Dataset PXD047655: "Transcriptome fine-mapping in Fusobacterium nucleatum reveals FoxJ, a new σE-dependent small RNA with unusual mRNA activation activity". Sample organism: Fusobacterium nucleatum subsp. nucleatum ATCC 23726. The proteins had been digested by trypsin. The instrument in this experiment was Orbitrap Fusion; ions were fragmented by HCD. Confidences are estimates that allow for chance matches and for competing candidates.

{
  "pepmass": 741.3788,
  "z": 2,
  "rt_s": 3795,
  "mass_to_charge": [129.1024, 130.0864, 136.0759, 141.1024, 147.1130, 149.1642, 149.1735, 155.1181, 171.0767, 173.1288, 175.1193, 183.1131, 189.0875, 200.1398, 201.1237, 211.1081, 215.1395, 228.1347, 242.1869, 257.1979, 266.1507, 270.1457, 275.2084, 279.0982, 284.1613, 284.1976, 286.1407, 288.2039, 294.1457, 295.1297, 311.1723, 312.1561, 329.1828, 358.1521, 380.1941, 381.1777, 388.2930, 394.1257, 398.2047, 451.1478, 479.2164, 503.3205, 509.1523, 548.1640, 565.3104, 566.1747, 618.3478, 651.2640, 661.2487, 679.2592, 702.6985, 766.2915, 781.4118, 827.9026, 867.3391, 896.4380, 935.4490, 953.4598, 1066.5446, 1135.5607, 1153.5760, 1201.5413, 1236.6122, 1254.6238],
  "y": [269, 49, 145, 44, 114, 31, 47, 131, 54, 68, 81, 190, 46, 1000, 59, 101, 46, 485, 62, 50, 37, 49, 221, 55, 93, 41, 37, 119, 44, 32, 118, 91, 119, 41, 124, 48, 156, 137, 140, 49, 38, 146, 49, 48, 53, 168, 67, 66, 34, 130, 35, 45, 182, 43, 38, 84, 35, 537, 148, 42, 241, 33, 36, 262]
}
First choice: NLTSIGDYDDIKK
How sure: firm, 99%
Modifications: none
Formula: C64H104N16O24
Theoretical neutral mass: 1480.7409 Da
Cleavages seen: 11 of 12
Species: Fusobacterium nucleatum
Residues whose order the peaks leave open: N1-L2
Interpreted peaks:
129.1024 → y1-H2O+
130.0864 → y1-NH3+
136.0759 → Y immonium
147.1130 → y1+
171.0767 → int. TS-H2O
173.1288 → int. SI-CO
183.1131 → int. SI-H2O
189.0875 → int. TS
200.1398 → a2+
201.1237 → int. SI
211.1081 → b2-NH3+
215.1395 → int. LT
228.1347 → b2+
242.1869 → int. IK
257.1979 → y2-H2O+
275.2084 → y2+
279.0982 → int. DY
286.1407 → int. IGD
311.1723 → b3-H2O+
312.1561 → b3-NH3+
329.1828 → b3+
388.2930 → y3+
394.1257 → int. DYD
398.2047 → b4-H2O+
451.1478 → int. GDYD
503.3205 → y4+
509.1523 → int. DYDD
618.3478 → y5+
781.4118 → y6+
896.4380 → y7+
935.4490 → y8-H2O+
953.4598 → y8+
1066.5446 → y9+
1135.5607 → y10-H2O+
1153.5760 → y10+
1236.6122 → y11-H2O+
1254.6238 → y11+